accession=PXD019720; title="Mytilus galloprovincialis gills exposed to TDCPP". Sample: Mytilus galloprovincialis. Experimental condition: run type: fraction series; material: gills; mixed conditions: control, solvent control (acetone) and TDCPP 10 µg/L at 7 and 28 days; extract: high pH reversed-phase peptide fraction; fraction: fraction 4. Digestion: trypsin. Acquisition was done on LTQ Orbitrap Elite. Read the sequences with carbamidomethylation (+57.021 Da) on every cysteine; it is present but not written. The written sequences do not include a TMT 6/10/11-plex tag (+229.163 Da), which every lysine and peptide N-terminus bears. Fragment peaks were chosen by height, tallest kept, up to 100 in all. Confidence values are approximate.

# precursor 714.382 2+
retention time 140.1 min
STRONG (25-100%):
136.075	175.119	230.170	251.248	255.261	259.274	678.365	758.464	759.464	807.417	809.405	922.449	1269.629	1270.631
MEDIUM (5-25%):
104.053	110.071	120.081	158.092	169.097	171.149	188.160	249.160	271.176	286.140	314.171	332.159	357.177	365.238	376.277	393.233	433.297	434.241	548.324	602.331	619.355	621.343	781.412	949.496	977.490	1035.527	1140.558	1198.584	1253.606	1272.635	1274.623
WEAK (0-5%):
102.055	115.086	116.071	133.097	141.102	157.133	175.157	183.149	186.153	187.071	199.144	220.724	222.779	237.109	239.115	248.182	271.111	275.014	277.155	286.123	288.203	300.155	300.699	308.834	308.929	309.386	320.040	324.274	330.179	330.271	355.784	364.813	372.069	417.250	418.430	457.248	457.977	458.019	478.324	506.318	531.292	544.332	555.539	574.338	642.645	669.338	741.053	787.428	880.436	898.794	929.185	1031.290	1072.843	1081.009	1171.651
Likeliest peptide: YIDGMPAYLR
Chance of being right: 0.98
Calculated mass: 1426.7482 Da | Share of listed intensity explained: 40% | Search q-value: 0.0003 | Source protein: Laminin G domain-containing protein (MGAL_10B092396A, A0A8B6CD52) | Organism: Mytilus galloprovincialis | Precursor neutral mass: 1426.749 Da
Assignments: 175.119 y1 | 288.203 y2 | 619.355 y5 | 807.417 y7 | 922.449 y8 | 1035.527 y9 | 393.233 b1 | 506.318 b2 | 621.343 b3 | 678.365 b4 | 809.405 b5 | 977.490 b7 | 1140.558 b8 | 158.092 y1-17 | 271.176 y2-17 | 434.241 y3-17 | 602.331 y5-17 | 365.238 a1 | 478.324 a2 | 781.412 a5 | 949.496 a7 | 286.123 int(GMP) | 286.140 int(IDG) | 332.159 int(PAY) | 104.053 immonium M | 136.075 immonium Y | 230.170 tag ion